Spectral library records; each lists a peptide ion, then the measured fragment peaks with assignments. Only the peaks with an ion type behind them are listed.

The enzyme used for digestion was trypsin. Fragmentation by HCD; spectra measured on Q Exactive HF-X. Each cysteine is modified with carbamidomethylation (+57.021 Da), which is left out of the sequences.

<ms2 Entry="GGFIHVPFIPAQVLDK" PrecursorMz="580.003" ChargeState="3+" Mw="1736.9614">
<mass>101.07 110.07 120.08 129.10 130.09 141.10 147.11 169.10 200.11 201.13 213.16 217.14 228.14 229.12 237.14 245.13 262.14 297.16 299.18 350.22 354.70 375.23 385.73 396.23 398.22 428.23 455.24 474.30 481.26 484.27 509.31 512.27 583.34 585.34 602.36 611.34 624.34 673.40 708.39 752.44 770.45 796.44 827.46 855.46 940.55 968.55</mass>
<relInt>4.6 12.0 16.7 6.7 6.0 9.5 10.9 8.2 3.1 5.1 2.5 6.5 2.9 2.7 5.5 4.5 4.1 26.3 2.8 2.5 3.8 8.9 78.8 20.3 2.5 3.6 10.9 10.9 2.9 5.1 8.6 20.2 13.7 7.1 13.8 69.8 12.9 19.9 5.8 2.4 100.0 15.8 5.0 48.2 2.9 8.9</relInt>
<annotation>"immonium Q" "immonium H" "immonium F" "y1-18" "y1-17" "int PA-28" "y1" "int PA" "int AQ" "int LD-28" "int VL" "int PF-28" "int QV" "int LD" "int HV" "int PF" "y2" "int PAQ" "int AQV" "int IHV" "b7^2" "y3" "y7^2" "int PAQV" "int FIH" "b8^2" "int GFIH" "y4" "int HVPF" "a5" "int PAQVL" "b5" "a6" "y5-17" "y5" "b6" "b12-17^2" "y6" "b7" "y7-18" "y7" "b15^2" "a8" "b8" "a9" "b9"</annotation>
</ms2>
Match confidence: near certain

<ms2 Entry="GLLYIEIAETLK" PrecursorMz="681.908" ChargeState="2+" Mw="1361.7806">
<mass>102.06 129.10 130.09 136.08 143.12 147.11 171.12 199.18 201.09 203.11 215.14 227.18 231.10 243.14 249.16 260.20 277.16 284.20 302.14 314.17 361.25 419.27 447.27 458.78 472.28 490.29 561.33 672.91 674.42 785.45 803.46 916.55 1079.61 1192.70</mass>
<relInt>4.8 17.6 7.9 35.1 46.8 19.6 50.6 6.8 3.7 7.4 10.5 4.8 12.8 9.4 55.6 8.6 28.5 99.7 4.3 5.4 22.7 19.6 24.2 6.4 6.1 23.3 34.2 7.2 38.6 10.3 91.0 100.0 78.1 12.1</relInt>
<annotation>"immonium E" "y1-18" "y1-17" "immonium Y" "a2" "y1" "b2" "int LL-28" "int AE" "int ET-28" "int TL" "int LL" "int ET" "int IE" "int LY-28" "y2" "int LY" "b3" "int AET" "int EIA" "y3" "a4" "b4" "y8^2" "y4-18" "y4" "y5" "precursor-18^2" "y6" "y7-18" "y7" "y8" "y9" "y10"</annotation>
</ms2>
Match confidence: near certain